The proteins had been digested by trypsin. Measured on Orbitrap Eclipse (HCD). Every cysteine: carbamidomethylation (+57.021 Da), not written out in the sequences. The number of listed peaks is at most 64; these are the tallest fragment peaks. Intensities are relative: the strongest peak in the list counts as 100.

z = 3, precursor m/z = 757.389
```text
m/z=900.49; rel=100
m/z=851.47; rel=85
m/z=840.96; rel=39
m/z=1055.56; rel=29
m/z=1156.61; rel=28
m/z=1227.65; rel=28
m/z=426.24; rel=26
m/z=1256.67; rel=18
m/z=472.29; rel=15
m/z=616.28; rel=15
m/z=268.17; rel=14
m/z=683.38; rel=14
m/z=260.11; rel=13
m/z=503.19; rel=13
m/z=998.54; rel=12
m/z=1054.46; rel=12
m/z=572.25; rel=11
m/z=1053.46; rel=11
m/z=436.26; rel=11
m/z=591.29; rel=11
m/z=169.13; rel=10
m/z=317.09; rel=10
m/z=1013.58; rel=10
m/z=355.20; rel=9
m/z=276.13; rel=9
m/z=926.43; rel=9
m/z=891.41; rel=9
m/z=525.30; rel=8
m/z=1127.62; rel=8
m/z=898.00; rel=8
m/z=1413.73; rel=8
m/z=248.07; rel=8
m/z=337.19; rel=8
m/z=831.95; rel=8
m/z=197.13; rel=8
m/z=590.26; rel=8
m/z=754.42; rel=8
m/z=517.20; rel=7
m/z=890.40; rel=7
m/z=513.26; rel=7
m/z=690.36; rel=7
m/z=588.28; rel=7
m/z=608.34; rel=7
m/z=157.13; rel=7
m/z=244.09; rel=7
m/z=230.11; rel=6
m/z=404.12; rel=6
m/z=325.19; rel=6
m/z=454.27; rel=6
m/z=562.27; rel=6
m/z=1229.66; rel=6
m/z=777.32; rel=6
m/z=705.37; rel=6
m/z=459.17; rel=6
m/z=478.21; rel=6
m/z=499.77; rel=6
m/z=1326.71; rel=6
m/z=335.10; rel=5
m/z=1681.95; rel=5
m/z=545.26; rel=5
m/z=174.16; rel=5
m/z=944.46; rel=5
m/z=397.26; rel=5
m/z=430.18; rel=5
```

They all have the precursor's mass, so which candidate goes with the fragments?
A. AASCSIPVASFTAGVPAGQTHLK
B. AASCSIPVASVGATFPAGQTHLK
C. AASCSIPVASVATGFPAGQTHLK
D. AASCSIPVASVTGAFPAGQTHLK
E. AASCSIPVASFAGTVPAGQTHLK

Final answer: C, AASCSIPVASVATGFPAGQTHLK.

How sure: 99%
Peak annotations:
y3 +HLK	397.26
y6 +GQT	683.38
y7 +A	754.42
y8 +P	851.47
y8^2+	426.24
y9 +F	998.54
y9^2+	499.77
y10 +G	1055.56
y11 +T	1156.61
y12 +A	1227.65
y13 +V	1326.71
y14 +S	1413.73
y17^2+ +PVA	840.96
b3 +AAS	230.11
b6 +CSI	590.26
b10	944.46
y17-H2O^2+	831.95
b5-H2O	459.17
b6-H2O	572.25
b10-H2O	926.43
a6	562.27
int(PV-CO)	169.13
int(PV)	197.13
int(SC)	248.07
int(PVA)	268.17
int(SCS-H2O)	317.09
int(SCS)	335.10
int(PVAS)	355.20
int(PVASV)	454.27
int(PVASVA)	525.30